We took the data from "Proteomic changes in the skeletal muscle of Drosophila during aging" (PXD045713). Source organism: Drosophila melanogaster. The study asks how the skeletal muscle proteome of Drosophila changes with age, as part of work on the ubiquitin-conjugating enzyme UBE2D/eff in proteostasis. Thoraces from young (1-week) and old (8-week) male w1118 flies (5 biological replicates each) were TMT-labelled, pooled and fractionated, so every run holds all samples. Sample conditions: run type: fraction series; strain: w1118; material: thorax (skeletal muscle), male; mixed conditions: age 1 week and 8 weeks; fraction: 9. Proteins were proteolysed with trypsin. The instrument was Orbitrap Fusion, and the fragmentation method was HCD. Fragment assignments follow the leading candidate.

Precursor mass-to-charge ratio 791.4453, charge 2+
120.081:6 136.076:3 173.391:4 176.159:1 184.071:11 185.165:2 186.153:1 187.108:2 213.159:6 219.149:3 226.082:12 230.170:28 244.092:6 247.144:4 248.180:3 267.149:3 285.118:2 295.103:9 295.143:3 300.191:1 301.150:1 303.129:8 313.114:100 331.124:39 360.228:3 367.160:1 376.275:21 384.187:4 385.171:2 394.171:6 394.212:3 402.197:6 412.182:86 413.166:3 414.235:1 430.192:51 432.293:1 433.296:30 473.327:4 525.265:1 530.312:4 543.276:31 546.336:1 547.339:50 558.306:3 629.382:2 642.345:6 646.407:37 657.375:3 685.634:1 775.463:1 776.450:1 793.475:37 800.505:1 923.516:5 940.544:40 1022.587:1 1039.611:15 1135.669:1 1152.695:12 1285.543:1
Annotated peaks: imm. F at 120.08 | int(VL-CO) at 185.17 | int(SV) at 187.11 | int(VL) at 213.16 | int(VF-CO) at 219.15 | b2-H2O at 226.08 | intact tag at 230.17 | b2 at 244.09 | int(VF) at 247.14 | int(FF-CO) at 267.15 | int(FF) at 295.14 | int(SVL) at 300.19 | int(NSV) at 301.15 | a3 at 303.13 | b3-H2O at 313.11 | b3 at 331.12 | int(LVF) at 360.23 | y1 at 376.28 | int(VFF) at 394.21 | a4 at 402.20 | b4-H2O at 412.18 | b4-NH3 at 413.17 | int(NSVL) at 414.24 | b4 at 430.19 | y2 at 433.30 | b5-H2O at 525.27 | y3-NH3 at 530.31 | b5 at 543.28 | y3 at 547.34 | y4-NH3 at 629.38 | b6 at 642.35 | y4 at 646.41 | y5-NH3 at 776.45 | y5 at 793.48 | y6-NH3 at 923.52 | y6 at 940.54 | y7-NH3 at 1022.59 | y7 at 1039.61 | y8-NH3 at 1135.67 | y8 at 1152.70
Best hit: [Acetyl]-SNSVLVFFVNGK[TMT6plex]
Confidence in the match: 99%
Mods: acetylation on the N-terminus and a TMT 6/10/11-plex tag on K12
Theoretical neutral mass: 1580.8765 Da
Share of listed intensity explained: 91%
Protein: Xanthine dehydrogenase (ry, P10351)
Species: Drosophila melanogaster
Observed mass: 1580.876 Da
Residues the ladder does not order: S1-N2